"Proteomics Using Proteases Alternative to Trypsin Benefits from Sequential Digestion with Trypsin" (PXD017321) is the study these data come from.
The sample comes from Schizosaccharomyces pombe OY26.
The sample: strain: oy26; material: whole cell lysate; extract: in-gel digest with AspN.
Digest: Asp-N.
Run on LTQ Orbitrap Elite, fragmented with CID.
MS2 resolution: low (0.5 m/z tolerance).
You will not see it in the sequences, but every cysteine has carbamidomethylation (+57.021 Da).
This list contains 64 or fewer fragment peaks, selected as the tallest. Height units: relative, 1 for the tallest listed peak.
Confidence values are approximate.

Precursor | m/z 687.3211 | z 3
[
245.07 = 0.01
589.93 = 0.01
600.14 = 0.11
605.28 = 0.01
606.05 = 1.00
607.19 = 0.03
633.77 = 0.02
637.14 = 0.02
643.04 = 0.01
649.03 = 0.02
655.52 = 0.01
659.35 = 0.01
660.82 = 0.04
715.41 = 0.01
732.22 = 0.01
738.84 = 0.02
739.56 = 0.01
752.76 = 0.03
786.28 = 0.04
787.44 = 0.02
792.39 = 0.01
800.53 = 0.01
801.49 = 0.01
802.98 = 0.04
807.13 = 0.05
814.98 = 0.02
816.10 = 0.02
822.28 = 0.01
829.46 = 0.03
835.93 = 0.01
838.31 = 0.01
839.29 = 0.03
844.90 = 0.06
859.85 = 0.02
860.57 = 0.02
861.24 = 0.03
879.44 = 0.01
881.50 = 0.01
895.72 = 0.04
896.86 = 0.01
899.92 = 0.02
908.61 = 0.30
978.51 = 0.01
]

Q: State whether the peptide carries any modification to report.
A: No, nothing to report.

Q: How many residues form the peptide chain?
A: 17 residues in total.

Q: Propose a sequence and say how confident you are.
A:
1. DEPNQNALWIIEHEHSQ, 0.99

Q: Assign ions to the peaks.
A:
y15-H2O(3+)	600.14
y15(3+)	606.05
y12(2+)	738.84
y13(2+)	802.98
y14(2+)	859.85
y7-H2O	861.24
y15(2+)	908.61

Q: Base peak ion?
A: The ion y15(3+) gives the peak at m/z 606.05; it corresponds to the last 15 residues (PNQNALWIIEHEHSQ), charge 3+.

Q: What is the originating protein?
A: Dolichyl-phosphate-mannose--protein mannosyltransferase 1 (ogm1, O13898), residues 351 to 367.